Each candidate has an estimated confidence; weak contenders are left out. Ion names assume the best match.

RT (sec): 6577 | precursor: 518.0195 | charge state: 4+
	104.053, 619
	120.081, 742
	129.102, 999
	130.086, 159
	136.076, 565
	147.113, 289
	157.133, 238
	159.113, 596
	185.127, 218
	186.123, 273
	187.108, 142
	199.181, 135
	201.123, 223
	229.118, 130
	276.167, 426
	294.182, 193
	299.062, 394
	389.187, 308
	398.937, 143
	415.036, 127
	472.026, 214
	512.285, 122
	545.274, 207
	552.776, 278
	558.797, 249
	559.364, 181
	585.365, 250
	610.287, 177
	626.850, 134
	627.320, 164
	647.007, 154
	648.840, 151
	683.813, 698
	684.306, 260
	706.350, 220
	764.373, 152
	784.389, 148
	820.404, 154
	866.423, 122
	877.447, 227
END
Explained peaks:
147.113,y1 +K
294.182,y2 +F
512.285,y4 +AF
627.320,y5 +D
764.373,y6 +H
877.447,y7 +L
648.840,y10++ +YQK
706.350,y11++ +D
820.404,y13++ +DI
545.274,b5
129.102,y1-H2O
130.086,y1-NH3
610.287,y5-NH3
558.797,y9-NH3++
104.053,M immonium
120.081,F immonium
136.076,Y immonium
Ranking:
1. MGKIDIDYQKLHDAFFK (99%)
Mods: none | Formula: C96H145N23O26S | Bonds covered: 10 of 16 | Taxon: Homo sapiens | Precursor neutral mass: 2068.049 Da

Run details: The sample originates from Homo sapiens. A method paper presenting a Bayesian model for differential expression in labelling-based quantitative proteomics, which analyses peptide-level ratios. These runs belong to a benchmark in which the UPS1 standard protein mixture was spiked in at different amounts, so the differential expression states are known. Sample conditions: material: UPS1 protein standard spike-in; dose: 600 fmol UPS1; method: Q Exactive shotgun LC-MS/MS. Enzyme used for proteolysis: trypsin. Dissociation method: HCD.